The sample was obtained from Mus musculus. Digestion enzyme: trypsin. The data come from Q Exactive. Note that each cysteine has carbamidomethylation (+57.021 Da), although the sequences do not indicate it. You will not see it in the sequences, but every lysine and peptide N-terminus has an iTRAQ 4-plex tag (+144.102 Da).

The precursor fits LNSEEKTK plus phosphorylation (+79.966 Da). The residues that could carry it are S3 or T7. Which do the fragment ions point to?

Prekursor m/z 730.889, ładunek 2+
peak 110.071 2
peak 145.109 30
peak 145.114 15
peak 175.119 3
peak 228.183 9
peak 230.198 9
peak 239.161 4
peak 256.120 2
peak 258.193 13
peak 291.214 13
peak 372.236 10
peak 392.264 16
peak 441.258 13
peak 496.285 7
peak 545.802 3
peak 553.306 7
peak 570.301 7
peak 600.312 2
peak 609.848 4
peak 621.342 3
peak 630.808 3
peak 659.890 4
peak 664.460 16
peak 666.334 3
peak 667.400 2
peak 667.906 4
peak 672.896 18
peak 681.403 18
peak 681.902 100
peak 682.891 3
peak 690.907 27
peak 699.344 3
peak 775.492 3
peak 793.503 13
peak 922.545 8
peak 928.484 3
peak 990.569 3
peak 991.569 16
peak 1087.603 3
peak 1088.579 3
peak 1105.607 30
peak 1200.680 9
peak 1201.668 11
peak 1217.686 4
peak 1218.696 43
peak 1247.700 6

For y2 at 392.264, y3 at 664.460 and y4 at 793.503, S3 gives a match and placement on T7 gives none. So it is S3: LNS(+79.97)EEKTK.

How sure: confident
Fragment assignments:
  145.109 whole tag
  230.198 a1
  258.193 b1
  291.214 y1
  372.236 b2
  392.264 y2
  441.258 b3-H3PO4
  496.285 y6-H3PO4++
  553.306 y7-H3PO4++
  570.301 b4-H3PO4
  664.460 y3
  681.902 precursor-H3PO4++
  699.344 b5-H3PO4
  775.492 y4-H2O
  793.503 y4
  922.545 y5
  991.569 y6-H3PO4
  1105.607 y7-H3PO4